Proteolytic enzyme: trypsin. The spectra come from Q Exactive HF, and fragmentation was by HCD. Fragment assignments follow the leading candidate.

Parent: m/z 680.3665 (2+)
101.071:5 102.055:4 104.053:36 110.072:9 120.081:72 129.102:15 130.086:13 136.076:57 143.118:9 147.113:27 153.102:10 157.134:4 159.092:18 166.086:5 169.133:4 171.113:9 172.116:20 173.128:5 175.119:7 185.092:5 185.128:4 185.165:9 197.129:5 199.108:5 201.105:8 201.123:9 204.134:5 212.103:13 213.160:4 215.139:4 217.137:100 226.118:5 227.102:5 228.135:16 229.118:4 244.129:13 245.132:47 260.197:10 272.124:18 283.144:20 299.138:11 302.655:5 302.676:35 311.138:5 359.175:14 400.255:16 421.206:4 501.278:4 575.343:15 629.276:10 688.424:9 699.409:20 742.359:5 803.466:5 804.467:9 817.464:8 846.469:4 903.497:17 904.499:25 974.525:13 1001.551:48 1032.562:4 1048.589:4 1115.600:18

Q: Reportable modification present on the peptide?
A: Yep: deamidation on Q9.

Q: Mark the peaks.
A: y1 +K = 147.113, y2 +L = 260.197, y5 +SQ(deam)V = 575.343, y6 +I = 688.424, y7 +E = 817.464, y8 +S = 904.499, y9 +P = 1001.551, y9^2 = 501.278, y10 +N = 1115.600, b2 +MI = 245.132, b3 +N = 359.175, y1-H2O = 129.102, y1-NH3 = 130.086, a2 = 217.137, immonium E = 102.055, immonium M = 104.053

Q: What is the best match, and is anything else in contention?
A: MINPSEISQ(deam)VLK 0.95

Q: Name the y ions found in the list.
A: y1, y2, y5, y6, y7, y8, y9 and y10.

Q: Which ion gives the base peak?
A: Ion a2 is the peak at m/z 217.137: the first 2 residues (MI), charge 1+, minus CO.

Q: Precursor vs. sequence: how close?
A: The calculated m/z is 680.3631, so the error is +5.1 ppm.

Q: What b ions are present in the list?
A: b2 and b3.